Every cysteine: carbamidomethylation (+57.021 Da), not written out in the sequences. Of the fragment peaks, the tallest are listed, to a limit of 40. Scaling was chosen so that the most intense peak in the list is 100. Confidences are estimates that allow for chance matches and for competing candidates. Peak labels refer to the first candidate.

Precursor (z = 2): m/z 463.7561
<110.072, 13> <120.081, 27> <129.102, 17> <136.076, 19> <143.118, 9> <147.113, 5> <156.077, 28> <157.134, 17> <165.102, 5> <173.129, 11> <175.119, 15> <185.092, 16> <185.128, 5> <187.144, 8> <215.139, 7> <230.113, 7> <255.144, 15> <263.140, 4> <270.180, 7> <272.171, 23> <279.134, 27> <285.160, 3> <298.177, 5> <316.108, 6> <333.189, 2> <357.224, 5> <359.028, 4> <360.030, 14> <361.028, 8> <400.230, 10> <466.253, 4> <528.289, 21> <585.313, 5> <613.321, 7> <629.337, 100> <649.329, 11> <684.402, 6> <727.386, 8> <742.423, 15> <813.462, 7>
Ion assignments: y1 +R 175.119 | y2 +P 272.171 | y3 +Q 400.230 | y4 +Q 528.289 | y5 +T 629.337 | y6 +I 742.423 | y7 +A 813.462 | b2 +[Acetyl]-AA 185.092 | b3 +I 298.177 | y2-NH3 255.144 | a3 270.180 | internal AI-CO 157.134 | internal AI 185.128 | internal IT-CO 187.144 | internal IT 215.139 | internal TQ 230.113
Assignment: [Acetyl]-AAITQQPR
Certainty: 0.99
Chemical formula: C39H67N13O13
Matched intensity: 53%
Cleavages seen: 7 of 7
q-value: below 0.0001
Protein: Small ribosomal subunit protein uS2 (A0A3Q7FEB3)
Observed mass: 925.498 Da
Residues the ladder does not order: none

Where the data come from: Material from Solanum lycopersicum was analysed. Recorded for this sample: strain: Micro-Tom; material: stamens from 10 mm floral buds. Digestion was done with trypsin. What were the spectra measured on? Q Exactive.